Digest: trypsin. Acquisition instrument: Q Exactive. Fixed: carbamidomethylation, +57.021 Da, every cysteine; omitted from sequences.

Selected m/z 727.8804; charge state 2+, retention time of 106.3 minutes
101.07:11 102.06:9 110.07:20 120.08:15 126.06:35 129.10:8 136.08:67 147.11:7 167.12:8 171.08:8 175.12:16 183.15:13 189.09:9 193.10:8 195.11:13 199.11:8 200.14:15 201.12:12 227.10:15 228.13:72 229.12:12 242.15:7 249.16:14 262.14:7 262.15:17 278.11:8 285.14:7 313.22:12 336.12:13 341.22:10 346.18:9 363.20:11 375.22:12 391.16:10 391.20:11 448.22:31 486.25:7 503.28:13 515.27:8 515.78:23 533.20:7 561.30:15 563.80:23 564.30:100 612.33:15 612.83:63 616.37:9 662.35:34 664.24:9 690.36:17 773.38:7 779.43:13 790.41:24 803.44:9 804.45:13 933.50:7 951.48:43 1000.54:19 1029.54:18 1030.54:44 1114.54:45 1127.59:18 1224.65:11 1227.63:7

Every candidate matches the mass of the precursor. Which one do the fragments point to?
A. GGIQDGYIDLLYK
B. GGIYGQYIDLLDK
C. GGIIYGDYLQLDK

C (GGIIYGDYLQLDK). Count the b and y ions that match: 3 for A, 7 for B and 12 for C.

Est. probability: 99%
Peak annotations: [(101.07, "imm. Q"), (129.10, "y1-H2O"), (136.08, "imm. Y"), (147.11, "y1"), (200.14, "a3"), (228.13, "b3"), (262.14, "y2"), (313.22, "a4"), (336.12, "internal YGD"), (341.22, "b4"), (375.22, "y3"), (486.25, "y4-NH3"), (503.28, "y4"), (561.30, "b6"), (616.37, "y5"), (662.35, "y11-NH3++"), (690.36, "y12-H2O++"), (779.43, "y6"), (951.48, "y8"), (1114.54, "y9"), (1227.63, "y10")]